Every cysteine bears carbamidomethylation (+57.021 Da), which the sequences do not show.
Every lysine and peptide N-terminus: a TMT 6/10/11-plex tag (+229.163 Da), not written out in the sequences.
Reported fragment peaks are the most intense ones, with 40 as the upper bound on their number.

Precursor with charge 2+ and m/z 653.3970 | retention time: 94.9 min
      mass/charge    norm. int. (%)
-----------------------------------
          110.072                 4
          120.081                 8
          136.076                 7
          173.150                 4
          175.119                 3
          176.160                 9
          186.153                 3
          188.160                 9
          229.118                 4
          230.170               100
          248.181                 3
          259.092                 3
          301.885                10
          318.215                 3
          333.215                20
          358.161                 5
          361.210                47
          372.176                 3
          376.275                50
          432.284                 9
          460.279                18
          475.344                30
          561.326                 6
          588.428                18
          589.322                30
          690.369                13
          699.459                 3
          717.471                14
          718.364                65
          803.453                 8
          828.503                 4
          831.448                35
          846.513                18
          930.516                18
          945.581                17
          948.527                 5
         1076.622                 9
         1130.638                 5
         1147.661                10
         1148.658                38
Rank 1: MVEEIVK
Conf.: 99%
Modifications: only the fixed ones
Chemical formula: C53[13C]8H106N10[15N]2O16S
Mass error: +1.1 ppm
Explained intensity: 81%
Bond coverage: 6 of 6
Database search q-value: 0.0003
Protein match: Fibrinogen gamma chain (Fgg, Q8VCM7)
Position in protein: 114-120
Organism: Mus musculus
Peak assignments:
VE internal 229.118
cleaved tag 230.170
EE internal 259.092
a1 333.215
VEE internal 358.161
b1 361.210
EEI internal 372.176
y1 376.275
a2 432.284
b2 460.279
y2 475.344
a3 561.326
y3 588.428
b3 589.322
a4 690.369
y4-H2O 699.459
y4 717.471
b4 718.364
a5 803.453
y5-H2O 828.503
b5 831.448
y5 846.513
b6 930.516
y6 945.581

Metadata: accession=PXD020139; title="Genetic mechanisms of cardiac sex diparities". Source species: Mus musculus. Sample details: material: heart; mixed conditions: sexes and strains or genotypes in one TMT set; fraction: 3. For digestion, trypsin was used. Precursors were fragmented using HCD; instrument: Q Exactive HF.